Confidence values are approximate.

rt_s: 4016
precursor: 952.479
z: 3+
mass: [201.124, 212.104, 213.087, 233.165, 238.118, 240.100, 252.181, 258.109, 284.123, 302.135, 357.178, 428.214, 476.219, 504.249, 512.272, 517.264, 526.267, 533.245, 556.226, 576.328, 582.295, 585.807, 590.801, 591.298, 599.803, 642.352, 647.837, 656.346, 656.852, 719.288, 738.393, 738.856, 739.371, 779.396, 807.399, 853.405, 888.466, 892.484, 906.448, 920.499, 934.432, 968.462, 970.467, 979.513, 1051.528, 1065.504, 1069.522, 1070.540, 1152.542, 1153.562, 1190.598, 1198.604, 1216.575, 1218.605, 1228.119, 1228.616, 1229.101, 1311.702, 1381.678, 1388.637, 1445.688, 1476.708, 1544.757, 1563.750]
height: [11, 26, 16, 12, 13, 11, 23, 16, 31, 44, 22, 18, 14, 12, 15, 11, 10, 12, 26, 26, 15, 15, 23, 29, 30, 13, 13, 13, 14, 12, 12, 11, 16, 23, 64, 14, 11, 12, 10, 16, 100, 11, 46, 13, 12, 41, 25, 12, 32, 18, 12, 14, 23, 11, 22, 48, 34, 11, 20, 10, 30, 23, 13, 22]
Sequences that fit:
1. ETAVPGPLGIEDISPNLSPDDK(+114.04)SFSR (confidence 0.90)
Modified residues: a diglycine remnant of ubiquitin on K22 | Elemental formula: C123H195N33O45 | Theoretical neutral mass: 2854.3985 Da | Explained intensity: 26% | Cleavages seen: 9 of 25 | From protein: TP53-binding protein 1 (TP53BP1, Q12888) | Location: 1413-1438 | Protein's organism: Homo sapiens | Order taken from the database: E1-A3, P5-I13, P15-L17, K22-R26
Annotated peaks:
| m/z | ion |
|---|---|
| 213.087 | b2-H2O+ |
| 284.123 | b3-H2O+ |
| 302.135 | b3+ |
| 476.219 | y7-NH3++ |
| 533.245 | y8++ |
| 738.393 | y5+ |
| 738.856 | y12++ |
| 853.405 | y6+ |
| 968.462 | y7+ |
| 1065.504 | y8+ |
| 1152.542 | y9+ |
| 1228.119 | y22++ |
| 1228.616 | y22++ M+1 |
| 1476.708 | y12+ |
| 1563.750 | y13+ |

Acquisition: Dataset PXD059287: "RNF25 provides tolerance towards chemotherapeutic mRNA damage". Organism: Homo sapiens. The proteins had been digested by trypsin. Spectra were recorded on Q Exactive Plus using HCD fragmentation.